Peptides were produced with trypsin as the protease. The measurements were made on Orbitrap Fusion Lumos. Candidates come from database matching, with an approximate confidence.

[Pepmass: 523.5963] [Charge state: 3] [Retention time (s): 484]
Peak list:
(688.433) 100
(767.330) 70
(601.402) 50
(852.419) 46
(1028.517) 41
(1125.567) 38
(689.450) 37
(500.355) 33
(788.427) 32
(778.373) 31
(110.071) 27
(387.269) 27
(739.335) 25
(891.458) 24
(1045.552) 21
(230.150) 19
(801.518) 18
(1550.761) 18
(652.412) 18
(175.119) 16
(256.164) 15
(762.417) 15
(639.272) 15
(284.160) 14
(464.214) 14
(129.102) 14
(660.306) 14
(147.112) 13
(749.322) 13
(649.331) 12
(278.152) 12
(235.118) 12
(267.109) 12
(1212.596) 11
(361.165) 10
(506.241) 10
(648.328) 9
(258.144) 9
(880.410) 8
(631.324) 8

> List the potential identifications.
1) QDISPHITNVGEMK, probability 0.99

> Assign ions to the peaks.
110.071 [imm(H)] | 129.102 [y1-H2O] | 147.112 [y1] | 278.152 [y2] | 464.214 [y4] | 660.306 [b6-H2O] | 778.373 [y7] | 891.458 [y8] | 1028.517 [y9] | 1125.567 [y10] | 1212.596 [y11]

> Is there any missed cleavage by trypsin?
None.